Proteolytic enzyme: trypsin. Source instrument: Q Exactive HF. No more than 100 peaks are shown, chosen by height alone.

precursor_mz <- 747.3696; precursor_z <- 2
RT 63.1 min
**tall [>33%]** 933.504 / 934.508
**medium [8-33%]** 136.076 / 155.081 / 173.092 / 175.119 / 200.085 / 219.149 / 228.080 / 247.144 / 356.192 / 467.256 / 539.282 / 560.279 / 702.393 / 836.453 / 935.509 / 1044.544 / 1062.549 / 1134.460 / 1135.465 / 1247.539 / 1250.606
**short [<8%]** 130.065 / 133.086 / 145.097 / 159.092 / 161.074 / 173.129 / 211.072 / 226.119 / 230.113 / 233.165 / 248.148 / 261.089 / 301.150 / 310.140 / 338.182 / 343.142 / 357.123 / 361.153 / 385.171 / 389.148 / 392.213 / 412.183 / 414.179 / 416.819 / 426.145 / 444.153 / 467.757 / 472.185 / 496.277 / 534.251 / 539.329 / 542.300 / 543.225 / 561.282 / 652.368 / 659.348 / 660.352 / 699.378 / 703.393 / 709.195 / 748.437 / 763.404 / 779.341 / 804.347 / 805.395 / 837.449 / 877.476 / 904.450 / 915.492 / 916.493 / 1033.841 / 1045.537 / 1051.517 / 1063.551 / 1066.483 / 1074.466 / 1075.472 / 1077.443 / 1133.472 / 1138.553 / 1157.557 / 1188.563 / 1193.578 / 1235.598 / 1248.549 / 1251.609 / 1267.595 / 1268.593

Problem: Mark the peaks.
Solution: 392.213: y4, 539.282: y5, 652.368: y6, 836.453: y8, 933.504: y9, 467.256: y9++, 1062.549: y10, 1193.578: y11, 1250.606: y12, 173.092: b2, 301.150: b4, 915.492: y9-H2O, 1044.544: y10-H2O, 155.081: b2-H2O, 226.119: b3-H2O, 414.179: b5-H2O, 543.225: b6-H2O, 145.097: a2, 230.113: TAG internal, 261.089: ME internal, 361.153: TAGM internal, 389.148: AGME internal, 542.300: PPSLF internal, 467.757: y9++ iso1, 837.449: y8 iso1, 916.493: y9-H2O iso1, 934.508: y9 iso1, 935.509: y9 iso2, 1063.551: y10 iso1, 1251.609: y12 iso1

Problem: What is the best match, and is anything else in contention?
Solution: ATAGMEPPSLFGSTK
ID confidence: 0.99

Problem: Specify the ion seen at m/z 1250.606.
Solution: At m/z 1250.606: y12, corresponding to the last 12 residues (GMEPPSLFGSTK), charge 1+.

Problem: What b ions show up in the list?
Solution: b2 and b4.

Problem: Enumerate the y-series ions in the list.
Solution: y4, y5, y6, y8, y9, y10, y11 and y12.